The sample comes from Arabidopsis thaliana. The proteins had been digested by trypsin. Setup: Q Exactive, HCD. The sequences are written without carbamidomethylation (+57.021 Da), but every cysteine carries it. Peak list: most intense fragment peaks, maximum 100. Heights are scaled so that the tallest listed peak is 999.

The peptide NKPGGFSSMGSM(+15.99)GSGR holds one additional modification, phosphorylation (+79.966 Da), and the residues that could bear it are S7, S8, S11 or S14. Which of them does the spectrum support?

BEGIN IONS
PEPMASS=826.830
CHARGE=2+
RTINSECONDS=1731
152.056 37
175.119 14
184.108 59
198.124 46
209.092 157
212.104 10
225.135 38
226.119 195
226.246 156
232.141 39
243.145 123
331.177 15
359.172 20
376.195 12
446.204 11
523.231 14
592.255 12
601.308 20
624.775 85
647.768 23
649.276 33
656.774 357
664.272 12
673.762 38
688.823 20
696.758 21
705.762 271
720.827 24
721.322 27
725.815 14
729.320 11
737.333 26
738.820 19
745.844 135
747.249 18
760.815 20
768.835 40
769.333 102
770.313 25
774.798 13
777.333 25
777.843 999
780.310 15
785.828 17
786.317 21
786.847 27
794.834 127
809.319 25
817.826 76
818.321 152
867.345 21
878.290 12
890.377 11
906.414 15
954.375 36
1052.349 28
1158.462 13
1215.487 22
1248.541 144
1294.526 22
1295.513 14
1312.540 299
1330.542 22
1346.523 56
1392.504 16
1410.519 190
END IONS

site: S11 | peptide: NKPGGFSSMGS(+79.97)M(+15.99)GSGR. The site that agrees with y7 at 747.249, y8 at 878.290 and b9 at 906.414 is S11 and not S8. A fit to y4 at 376.195 and y5 at 523.231 is obtained with S11 and not with S14. On the basis of y7 at 747.249, y8 at 878.290 and b9 at 906.414, the site that fits is S11, not S7.

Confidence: 98%
Peak labels: 777.843 is prec-H3PO4++; 656.774 is y14-H3PO4++; 1312.540 is y14-H3PO4; 705.762 is y14++; 226.119 is b2-NH3; 1410.519 is y14; 818.321 is prec-NH3++; 794.834 is prec-CH4SO++; 243.145 is b2; 817.826 is prec-H2O++; 1346.523 is y14-CH4SO; 232.141 is y2; 673.762 is y14-CH4SO++; 225.135 is b2-H2O; 954.375 is y10-H3PO4; 649.276 is y7-H3PO4; 1052.349 is y10; 721.322 is y15-H3PO4++ iso1; 720.827 is y15-H3PO4++; 1215.487 is y13-H3PO4; 867.345 is y9-H3PO4; 696.758 is y14-H2O++; 601.308 is b6; 359.172 is y4-NH3; 747.249 is y7; 1392.504 is y14-H2O; 780.310 is y8-H3PO4; 906.414 is b9; 175.119 is y1; 523.231 is y5; 1158.462 is y12-H3PO4; 376.195 is y4; 878.290 is y8; 592.255 is y6-H3PO4; 446.204 is int. PGGFS; 212.104 is int. PGG